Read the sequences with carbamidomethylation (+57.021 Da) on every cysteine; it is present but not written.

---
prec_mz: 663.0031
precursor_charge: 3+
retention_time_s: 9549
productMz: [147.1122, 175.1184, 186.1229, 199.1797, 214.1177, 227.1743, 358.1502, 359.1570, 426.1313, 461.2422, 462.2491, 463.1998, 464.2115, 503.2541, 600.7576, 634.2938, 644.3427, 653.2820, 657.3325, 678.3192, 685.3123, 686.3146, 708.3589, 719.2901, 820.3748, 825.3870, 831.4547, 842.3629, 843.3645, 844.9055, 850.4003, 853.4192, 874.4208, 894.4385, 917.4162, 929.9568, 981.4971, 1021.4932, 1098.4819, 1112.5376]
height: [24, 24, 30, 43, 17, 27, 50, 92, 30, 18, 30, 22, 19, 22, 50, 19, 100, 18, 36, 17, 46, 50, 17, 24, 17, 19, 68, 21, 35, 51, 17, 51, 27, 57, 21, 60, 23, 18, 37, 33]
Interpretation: KAVSADSSGAFIGGGELASLK and a sodium ion in place of a proton (+21.982 Da), position not fixed by the fragments - 0.40
Observed mass: 1985.987 Da
Fragment annotation:
147.11  y1
657.33  precursor-NH3+++
708.36  y15++
844.91  y18++
874.42  b10
894.44  y19++
929.96  y20++
1021.49  b11

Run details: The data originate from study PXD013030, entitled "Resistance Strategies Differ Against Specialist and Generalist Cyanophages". Sample details: organism: Synechococcus; treatment: cyanophage infection. Digestion was done with trypsin. Data were collected with HCD fragmentation on Q Exactive.